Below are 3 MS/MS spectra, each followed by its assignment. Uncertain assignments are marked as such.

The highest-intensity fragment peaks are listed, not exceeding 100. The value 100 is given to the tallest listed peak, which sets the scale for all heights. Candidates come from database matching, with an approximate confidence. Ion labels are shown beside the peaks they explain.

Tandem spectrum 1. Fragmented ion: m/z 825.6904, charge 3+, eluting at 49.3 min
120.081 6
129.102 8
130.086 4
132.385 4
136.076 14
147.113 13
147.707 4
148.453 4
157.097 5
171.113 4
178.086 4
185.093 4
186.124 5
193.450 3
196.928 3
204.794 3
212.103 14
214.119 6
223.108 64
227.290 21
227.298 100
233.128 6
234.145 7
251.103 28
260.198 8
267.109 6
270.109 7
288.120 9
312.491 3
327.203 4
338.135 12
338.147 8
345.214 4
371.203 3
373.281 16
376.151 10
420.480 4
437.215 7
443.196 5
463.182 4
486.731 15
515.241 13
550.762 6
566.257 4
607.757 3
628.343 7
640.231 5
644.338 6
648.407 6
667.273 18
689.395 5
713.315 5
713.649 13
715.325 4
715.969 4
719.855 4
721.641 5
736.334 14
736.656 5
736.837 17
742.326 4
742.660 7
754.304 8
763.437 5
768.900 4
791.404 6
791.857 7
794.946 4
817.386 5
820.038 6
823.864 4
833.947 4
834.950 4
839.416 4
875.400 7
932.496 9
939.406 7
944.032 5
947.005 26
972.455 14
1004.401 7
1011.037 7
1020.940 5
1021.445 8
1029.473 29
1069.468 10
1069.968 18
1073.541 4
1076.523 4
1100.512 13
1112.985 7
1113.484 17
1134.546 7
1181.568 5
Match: unassigned

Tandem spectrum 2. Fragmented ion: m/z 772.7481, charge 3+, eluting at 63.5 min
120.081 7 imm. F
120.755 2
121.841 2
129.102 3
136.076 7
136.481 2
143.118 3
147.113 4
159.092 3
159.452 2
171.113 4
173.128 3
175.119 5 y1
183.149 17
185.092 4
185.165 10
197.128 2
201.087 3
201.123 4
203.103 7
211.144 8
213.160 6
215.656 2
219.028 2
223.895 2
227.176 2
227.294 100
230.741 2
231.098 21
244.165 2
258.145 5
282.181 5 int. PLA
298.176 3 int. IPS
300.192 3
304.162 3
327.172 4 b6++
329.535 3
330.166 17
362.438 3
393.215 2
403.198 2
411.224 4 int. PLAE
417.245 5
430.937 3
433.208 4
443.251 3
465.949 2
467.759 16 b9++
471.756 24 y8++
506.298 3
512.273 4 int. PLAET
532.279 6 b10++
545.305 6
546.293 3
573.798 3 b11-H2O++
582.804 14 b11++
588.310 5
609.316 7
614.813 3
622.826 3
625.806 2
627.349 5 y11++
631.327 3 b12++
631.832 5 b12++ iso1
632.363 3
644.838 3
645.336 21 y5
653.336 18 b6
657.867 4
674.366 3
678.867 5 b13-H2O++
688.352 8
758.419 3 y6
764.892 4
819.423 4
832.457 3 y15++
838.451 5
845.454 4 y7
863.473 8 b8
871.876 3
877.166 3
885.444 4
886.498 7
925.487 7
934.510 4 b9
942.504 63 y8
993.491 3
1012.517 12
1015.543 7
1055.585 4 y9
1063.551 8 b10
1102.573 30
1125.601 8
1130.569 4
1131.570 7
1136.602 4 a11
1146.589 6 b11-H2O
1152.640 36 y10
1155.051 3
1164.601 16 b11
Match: SRPSPQPLAETPIPSLPEFPR (0.99)
Elemental formula: C105H166N28O31
Explained intensity: 41%
Backbone bonds with an ion: 11 of 20
Organism: Homo sapiens

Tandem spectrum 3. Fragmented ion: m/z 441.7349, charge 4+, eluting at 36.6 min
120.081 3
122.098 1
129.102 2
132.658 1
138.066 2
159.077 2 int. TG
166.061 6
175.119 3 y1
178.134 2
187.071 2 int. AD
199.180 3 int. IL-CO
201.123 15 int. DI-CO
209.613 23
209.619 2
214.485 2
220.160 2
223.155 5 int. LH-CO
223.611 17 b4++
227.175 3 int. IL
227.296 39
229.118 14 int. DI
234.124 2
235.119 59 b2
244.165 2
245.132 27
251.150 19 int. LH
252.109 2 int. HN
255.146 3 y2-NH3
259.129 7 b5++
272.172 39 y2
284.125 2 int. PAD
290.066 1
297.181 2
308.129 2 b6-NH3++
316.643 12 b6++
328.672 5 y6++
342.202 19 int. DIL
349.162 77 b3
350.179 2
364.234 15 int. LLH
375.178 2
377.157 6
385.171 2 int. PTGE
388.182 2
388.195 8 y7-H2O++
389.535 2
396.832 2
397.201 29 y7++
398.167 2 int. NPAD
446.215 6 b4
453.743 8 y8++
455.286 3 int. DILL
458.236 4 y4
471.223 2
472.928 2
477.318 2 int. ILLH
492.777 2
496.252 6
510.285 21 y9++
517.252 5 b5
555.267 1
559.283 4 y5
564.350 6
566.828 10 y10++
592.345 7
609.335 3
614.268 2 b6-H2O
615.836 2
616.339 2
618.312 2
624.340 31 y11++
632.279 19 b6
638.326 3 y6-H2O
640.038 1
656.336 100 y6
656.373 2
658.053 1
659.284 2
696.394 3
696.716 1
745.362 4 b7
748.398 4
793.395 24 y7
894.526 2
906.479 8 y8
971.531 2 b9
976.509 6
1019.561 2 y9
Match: PHNPADILLHPTGEPR (0.99)
Elemental formula: C78H122N24O23
Explained intensity: 76%
Backbone bonds with an ion: 13 of 15
Organism: Homo sapiens

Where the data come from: The sample was obtained from Homo sapiens. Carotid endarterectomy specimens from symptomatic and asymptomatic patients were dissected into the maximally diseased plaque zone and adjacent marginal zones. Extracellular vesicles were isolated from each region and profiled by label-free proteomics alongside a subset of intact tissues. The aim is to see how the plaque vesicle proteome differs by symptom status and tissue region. Digestion was done with trypsin. Note that the data were acquired on Orbitrap Exploris 480 with HCD fragmentation.